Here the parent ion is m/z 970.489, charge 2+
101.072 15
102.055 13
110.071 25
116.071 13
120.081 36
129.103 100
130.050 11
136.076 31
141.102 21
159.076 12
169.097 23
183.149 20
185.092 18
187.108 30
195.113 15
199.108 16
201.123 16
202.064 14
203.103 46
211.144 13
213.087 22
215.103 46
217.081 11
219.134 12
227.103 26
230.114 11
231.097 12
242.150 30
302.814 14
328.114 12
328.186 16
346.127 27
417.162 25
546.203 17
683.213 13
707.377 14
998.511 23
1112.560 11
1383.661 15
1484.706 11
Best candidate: DVIQTGVDNPGHPFIMTV (90%)
Modifications: none; Bonds covered: 8 of 17; Observed mass: 1938.963 Da; Order taken from the database: D1-V2, G6-D8, P10-H12, P13-M16, T17-V18
What each peak is: b2 (215.10) | imm F (120.08) | a2 (187.11) | imm H (110.07) | y9 (998.51) | b3 (328.19) | y2-H2O (201.12) | y13 (1383.66) | imm Q (101.07) | y6 (707.38) | y2 (219.13) | y14 (1484.71) | y10 (1112.56)

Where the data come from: Derived from Siniperca chuatsi. The sample: material: fermented fish (Chouguiyu); treatment: spontaneous fermentation; time: 8 days fermentation; extract: peptide extract (0.01 M HCl, ethanol deproteinised). The peptides under study were measured in the absence of a protease digestion step. Tandem mass spectra were obtained on Q Exactive HF by means of HCD fragmentation.